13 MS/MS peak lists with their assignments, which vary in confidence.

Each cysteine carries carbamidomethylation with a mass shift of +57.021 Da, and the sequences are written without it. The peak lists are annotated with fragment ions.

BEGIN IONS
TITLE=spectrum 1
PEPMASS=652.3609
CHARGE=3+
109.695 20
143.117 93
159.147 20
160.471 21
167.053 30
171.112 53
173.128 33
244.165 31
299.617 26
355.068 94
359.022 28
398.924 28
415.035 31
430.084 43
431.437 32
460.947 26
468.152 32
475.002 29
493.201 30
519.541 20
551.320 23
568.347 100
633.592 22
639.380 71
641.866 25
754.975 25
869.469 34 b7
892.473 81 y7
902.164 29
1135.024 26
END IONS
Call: [Gln->pyro-Glu]-QGRLQFRPPFEEIRAK [0.60]; VAPEEHPVLLTEAPLNPK isolated at M+1 [0.20]
Precursor neutral mass: 1954.061 Da

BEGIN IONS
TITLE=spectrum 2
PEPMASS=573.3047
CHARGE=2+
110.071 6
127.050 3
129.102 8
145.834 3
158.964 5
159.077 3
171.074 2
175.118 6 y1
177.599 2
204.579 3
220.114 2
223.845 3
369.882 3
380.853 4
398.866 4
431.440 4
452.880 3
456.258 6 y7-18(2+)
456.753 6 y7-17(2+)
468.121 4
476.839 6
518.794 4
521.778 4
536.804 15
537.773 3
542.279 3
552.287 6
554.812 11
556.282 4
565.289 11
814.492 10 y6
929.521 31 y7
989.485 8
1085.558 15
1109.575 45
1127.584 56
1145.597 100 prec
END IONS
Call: TDDRVERVR [0.90]
Elemental formula: C45H80N18O17
Protein's organism: Homo sapiens
Precursor neutral mass: 1144.595 Da
Residues the ladder does not order: T1-D2, R4-V8

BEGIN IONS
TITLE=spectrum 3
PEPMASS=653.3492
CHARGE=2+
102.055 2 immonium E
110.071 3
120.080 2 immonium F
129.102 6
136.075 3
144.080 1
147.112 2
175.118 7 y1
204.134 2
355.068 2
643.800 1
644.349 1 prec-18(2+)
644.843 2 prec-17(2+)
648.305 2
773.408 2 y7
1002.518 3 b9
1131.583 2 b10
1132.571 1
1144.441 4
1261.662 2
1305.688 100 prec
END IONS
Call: FRTQPITSAER [0.90]
Elemental formula: C56H92N18O18
Protein's organism: Homo sapiens
Precursor neutral mass: 1304.684 Da
Residues the ladder does not order: F1-Q4, P5-A9

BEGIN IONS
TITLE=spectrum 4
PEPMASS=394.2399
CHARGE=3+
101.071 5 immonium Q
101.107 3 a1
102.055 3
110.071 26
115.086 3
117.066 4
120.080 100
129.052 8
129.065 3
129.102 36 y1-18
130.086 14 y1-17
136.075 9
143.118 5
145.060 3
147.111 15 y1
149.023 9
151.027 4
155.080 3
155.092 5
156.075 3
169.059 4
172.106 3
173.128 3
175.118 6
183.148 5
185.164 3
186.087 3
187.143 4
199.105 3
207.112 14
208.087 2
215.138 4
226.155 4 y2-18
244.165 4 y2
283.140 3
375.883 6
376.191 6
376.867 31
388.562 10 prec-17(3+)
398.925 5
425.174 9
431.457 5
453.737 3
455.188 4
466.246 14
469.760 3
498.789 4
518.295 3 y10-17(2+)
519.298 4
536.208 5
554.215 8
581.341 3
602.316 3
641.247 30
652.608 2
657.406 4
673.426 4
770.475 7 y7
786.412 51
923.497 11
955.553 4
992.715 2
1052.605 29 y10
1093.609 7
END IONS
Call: KGPQIDIKGPK [0.90]
Elemental formula: C53H93N15O15
Protein's organism: Homo sapiens
Precursor neutral mass: 1179.698 Da
Residues the ladder does not order: G2-Q4, I5-G9

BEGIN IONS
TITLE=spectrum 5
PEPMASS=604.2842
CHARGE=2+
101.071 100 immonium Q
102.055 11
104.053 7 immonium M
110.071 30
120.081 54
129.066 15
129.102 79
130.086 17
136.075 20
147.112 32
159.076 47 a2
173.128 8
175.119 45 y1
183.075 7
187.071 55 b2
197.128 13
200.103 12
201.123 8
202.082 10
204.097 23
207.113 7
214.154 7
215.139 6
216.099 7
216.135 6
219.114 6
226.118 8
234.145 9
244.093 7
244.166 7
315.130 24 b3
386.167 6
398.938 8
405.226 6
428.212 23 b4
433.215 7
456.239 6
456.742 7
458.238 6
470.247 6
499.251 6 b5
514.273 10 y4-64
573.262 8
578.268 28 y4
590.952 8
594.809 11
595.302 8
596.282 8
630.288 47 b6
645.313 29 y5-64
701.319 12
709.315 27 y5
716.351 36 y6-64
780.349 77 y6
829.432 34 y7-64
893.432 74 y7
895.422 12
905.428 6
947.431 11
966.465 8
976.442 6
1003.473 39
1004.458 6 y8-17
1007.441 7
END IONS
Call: DAQIAMM[Oxidation]QQR [0.98]
Elemental formula: C47H82N16O17S2
Protein's organism: Homo sapiens
Precursor neutral mass: 1206.554 Da
Residues the ladder does not order: D1-A2, M7-Q9

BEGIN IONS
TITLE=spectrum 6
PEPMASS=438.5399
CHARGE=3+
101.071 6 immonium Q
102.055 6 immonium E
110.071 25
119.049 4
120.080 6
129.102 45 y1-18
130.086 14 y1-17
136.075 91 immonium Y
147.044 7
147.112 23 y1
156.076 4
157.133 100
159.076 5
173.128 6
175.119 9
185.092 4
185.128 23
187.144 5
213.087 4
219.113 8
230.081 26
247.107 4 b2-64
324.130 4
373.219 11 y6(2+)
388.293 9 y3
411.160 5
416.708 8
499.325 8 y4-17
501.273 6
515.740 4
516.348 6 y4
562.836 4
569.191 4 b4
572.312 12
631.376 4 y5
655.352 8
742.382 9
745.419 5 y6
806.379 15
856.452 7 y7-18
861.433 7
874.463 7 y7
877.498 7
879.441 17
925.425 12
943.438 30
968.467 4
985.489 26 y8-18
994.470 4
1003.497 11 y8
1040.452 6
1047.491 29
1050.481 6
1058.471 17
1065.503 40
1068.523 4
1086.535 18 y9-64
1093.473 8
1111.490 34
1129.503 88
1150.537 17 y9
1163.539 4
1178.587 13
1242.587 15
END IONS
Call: YM[Oxidation]EENDQLKK [0.99]
Elemental formula: C55H88N14O21S
Protein's organism: Homo sapiens
Precursor neutral mass: 1312.598 Da
Residues the ladder does not order: L8-K9

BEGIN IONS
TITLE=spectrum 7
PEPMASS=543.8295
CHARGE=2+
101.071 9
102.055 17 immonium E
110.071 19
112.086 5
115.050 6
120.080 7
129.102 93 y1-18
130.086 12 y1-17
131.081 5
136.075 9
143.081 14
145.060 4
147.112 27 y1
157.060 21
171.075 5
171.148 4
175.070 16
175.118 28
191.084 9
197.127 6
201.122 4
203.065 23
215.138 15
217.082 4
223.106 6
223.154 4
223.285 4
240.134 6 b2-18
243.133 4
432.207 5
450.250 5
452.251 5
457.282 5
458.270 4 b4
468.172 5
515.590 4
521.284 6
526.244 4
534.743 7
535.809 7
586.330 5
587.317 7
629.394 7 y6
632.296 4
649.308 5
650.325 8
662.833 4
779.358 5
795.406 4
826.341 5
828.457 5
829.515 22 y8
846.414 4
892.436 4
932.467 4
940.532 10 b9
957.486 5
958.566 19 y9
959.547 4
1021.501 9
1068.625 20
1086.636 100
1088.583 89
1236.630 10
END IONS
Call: KESLSPGKLK [0.90]
Elemental formula: C48H87N13O15
Protein's organism: Homo sapiens
Precursor neutral mass: 1085.644 Da
Residues the ladder does not order: S3-L4, S5-L9

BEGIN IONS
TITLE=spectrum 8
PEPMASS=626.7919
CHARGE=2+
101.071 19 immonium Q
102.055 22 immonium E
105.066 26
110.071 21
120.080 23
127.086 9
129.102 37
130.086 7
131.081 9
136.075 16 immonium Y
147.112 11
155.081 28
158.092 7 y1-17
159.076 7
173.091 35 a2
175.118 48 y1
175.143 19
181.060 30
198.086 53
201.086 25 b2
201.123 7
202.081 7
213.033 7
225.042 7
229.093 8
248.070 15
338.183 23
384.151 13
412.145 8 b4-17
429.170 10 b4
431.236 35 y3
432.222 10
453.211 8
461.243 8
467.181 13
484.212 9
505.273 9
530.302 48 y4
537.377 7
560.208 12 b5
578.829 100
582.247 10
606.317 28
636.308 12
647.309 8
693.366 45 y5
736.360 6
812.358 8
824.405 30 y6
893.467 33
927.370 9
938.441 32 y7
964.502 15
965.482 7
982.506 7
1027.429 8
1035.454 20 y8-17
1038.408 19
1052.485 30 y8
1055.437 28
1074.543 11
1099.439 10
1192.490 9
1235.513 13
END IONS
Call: AENNMYVQQR [0.99]
Elemental formula: C51H81N17O18S
Protein's organism: Homo sapiens
Precursor neutral mass: 1251.569 Da
Residues the ladder does not order: A1-E2

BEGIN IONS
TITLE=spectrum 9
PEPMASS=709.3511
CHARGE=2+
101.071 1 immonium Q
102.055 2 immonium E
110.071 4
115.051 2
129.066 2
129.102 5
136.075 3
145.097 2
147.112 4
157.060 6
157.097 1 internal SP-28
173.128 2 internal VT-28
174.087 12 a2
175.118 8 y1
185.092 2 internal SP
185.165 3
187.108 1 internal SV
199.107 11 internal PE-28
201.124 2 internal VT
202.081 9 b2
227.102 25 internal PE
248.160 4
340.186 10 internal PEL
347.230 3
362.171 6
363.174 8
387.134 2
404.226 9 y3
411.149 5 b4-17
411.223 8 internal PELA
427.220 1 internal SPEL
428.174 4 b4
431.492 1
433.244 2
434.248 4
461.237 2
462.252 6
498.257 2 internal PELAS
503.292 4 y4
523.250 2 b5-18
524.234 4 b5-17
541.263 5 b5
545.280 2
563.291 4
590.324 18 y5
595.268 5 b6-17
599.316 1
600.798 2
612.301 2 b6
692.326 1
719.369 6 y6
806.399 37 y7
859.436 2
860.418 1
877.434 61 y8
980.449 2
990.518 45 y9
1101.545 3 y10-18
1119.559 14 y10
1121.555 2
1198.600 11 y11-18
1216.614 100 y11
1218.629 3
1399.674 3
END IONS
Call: NSPELASESVTQR [0.99]
Elemental formula: C57H96N18O24
Protein's organism: Homo sapiens
Precursor neutral mass: 1416.688 Da
Residues the ladder does not order: N1-S2, T11-Q12

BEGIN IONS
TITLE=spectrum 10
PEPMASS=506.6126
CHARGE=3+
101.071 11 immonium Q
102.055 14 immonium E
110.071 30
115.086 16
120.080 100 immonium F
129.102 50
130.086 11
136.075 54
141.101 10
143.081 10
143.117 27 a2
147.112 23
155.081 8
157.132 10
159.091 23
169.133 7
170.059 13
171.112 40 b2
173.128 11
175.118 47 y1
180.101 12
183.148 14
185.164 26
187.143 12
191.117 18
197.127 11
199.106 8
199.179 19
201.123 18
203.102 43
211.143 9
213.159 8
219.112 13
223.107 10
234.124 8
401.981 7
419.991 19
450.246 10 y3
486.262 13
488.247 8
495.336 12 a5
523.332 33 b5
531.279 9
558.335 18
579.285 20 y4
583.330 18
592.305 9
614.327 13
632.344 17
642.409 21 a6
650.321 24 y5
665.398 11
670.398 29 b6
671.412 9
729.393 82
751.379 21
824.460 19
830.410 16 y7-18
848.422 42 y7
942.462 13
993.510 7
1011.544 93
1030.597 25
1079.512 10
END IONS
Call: LGRPVFPTAEQFR [0.99]
Elemental formula: C70H108N20O18
Protein's organism: Homo sapiens
Precursor neutral mass: 1516.816 Da
Residues the ladder does not order: L1-G2, R3-V5, P7-T8, Q11-F12

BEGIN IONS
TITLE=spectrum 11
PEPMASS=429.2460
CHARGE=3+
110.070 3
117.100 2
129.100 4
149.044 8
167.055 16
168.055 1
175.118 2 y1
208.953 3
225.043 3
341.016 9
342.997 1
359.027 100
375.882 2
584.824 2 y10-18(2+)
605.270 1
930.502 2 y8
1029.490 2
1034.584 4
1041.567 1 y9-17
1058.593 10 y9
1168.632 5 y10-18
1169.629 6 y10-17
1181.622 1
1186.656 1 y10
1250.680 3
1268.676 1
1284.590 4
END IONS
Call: VQKEQADKLAR [0.90]
Elemental formula: C54H96N18O18
Protein's organism: Homo sapiens
Precursor neutral mass: 1284.716 Da
Residues the ladder does not order: E4-A10

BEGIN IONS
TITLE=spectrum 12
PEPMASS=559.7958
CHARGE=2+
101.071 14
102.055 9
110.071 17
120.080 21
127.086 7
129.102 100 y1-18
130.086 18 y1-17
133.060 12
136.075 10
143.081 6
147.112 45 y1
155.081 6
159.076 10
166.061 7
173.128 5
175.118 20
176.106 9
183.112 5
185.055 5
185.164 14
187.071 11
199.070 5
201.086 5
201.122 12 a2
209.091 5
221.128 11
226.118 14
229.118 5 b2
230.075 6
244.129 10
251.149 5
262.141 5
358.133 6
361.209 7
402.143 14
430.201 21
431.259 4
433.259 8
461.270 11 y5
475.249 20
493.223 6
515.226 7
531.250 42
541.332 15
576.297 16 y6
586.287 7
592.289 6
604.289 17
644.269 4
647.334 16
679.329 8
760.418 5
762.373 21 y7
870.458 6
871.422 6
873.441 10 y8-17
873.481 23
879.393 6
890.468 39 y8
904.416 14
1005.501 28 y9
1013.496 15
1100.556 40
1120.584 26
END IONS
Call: IDKWDGSAVK [0.99]
Elemental formula: C50H79N13O16
Protein's organism: Homo sapiens
Precursor neutral mass: 1117.577 Da
Residues the ladder does not order: G6-V9

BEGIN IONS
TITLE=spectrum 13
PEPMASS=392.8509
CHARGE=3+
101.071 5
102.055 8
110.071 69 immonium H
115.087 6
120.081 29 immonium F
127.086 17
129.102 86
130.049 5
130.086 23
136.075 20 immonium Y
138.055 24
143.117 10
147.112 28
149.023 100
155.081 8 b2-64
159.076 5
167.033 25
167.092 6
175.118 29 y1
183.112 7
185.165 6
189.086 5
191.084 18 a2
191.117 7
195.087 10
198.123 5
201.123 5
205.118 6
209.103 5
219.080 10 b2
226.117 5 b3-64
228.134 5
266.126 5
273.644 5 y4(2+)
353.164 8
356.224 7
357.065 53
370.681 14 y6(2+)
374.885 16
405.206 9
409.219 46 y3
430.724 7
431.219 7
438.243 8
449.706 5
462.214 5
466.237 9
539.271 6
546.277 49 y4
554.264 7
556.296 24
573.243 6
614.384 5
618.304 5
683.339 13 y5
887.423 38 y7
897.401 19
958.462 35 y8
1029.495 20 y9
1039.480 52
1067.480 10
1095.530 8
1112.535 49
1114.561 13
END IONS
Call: M[Oxidation]AAFGHHAYR [0.99]
Elemental formula: C52H73N17O13S
Protein's organism: Homo sapiens
Precursor neutral mass: 1175.531 Da
Residues the ladder does not order: A8-Y9

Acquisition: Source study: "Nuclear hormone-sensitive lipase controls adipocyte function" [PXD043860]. Sampled organism(s): Homo sapiens. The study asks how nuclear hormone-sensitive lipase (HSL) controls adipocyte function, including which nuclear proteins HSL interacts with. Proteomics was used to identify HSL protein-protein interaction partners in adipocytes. Enzyme: trypsin. Acquisition instrument: Q Exactive. These are deconvoluted peaks, so an ion of higher charge, the precursor included, can appear at its 1+ m/z.